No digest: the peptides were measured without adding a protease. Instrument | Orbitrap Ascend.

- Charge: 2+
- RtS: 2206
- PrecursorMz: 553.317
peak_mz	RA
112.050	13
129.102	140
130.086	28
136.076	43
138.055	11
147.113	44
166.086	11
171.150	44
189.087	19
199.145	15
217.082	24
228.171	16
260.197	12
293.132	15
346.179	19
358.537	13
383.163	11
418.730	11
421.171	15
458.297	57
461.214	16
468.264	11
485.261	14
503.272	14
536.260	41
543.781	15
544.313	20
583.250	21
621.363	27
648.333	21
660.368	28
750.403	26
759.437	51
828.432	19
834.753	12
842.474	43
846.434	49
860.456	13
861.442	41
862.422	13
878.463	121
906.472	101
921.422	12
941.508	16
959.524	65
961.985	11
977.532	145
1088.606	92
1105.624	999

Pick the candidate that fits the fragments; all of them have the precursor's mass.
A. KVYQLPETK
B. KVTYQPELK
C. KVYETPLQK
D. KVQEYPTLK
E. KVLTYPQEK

D. Number of matched b and y ions: 5 for A, 7 for B, 5 for C, 11 for D and 5 for E.

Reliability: high, 99%
Labelled peaks:
  129.10 y1-H2O
  130.09 y1-NH3
  136.08 imm Y
  147.11 y1
  228.17 b2
  260.20 y2
  421.17 int. QEY
  458.30 y4
  544.31 precursor-H2O^2
  621.36 y5
  648.33 b5
  750.40 y6
  828.43 b7-H2O
  846.43 b7
  860.46 y7-H2O
  861.44 y7-NH3
  878.46 y7
  941.51 b8-H2O
  959.52 b8
  977.53 y8
  1105.62 precursor
Another precursor seems to contribute: VVM(+15.99)VNQGLTK, 2+, precursor 552.81. Ions: b2 199.15, b3 346.18, y6 660.37, y7 759.44, y8 906.47